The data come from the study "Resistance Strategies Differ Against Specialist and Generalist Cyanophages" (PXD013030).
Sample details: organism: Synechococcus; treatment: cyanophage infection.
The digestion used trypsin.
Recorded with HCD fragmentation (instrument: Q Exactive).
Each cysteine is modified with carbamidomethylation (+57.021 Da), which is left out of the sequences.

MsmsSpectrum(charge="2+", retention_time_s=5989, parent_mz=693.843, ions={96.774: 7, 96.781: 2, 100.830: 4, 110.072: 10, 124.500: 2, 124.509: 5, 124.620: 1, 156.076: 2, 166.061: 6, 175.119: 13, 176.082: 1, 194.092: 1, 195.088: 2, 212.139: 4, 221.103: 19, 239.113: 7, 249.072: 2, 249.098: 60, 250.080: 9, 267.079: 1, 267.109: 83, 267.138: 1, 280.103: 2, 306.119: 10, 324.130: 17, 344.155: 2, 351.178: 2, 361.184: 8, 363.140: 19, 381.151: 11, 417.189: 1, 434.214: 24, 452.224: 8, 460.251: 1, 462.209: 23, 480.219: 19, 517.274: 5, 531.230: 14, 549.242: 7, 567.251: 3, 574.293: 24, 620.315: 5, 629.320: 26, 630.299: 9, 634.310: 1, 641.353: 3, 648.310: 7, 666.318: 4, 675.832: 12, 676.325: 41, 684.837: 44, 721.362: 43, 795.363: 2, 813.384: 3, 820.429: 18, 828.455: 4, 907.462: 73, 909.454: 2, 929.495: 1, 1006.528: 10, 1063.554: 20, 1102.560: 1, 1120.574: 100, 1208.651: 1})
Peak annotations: [(175.119, "y1 +R"), (361.184, "y3 +GE"), (460.251, "y4 +V"), (517.274, "y5 +G"), (574.293, "y6 +G"), (721.362, "y7 +F"), (820.429, "y8 +V"), (907.462, "y9 +S"), (1006.528, "y10 +V"), (1063.554, "y11 +G"), (1120.574, "y12 +G"), (629.320, "y13++ +H"), (267.109, "b2 +EH"), (324.130, "b3 +G"), (381.151, "b4 +G"), (480.219, "b5 +V"), (567.251, "b6 +S"), (666.318, "b7 +V"), (813.384, "b8 +F"), (344.155, "y3-NH3"), (1102.560, "y12-H2O"), (620.315, "y13-H2O++"), (249.098, "b2-H2O"), (306.119, "b3-H2O"), (363.140, "b4-H2O"), (462.209, "b5-H2O"), (549.242, "b6-H2O"), (648.310, "b7-H2O"), (239.113, "a2"), (452.224, "a5"), (684.837, "p-H2O++"), (195.088, "int(HG)"), (351.178, "int(HGGV)"), (110.072, "immonium H")]
Interpretation: EHGGVSVFGGVGER
Est. probability: 99%
Modifications: none | Theoretical neutral mass: 1385.6688 Da | Bond coverage: 12 of 13 | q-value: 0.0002 | Precursor neutral mass: 1385.671 Da | Order not fixed by the main ion series: G12-E13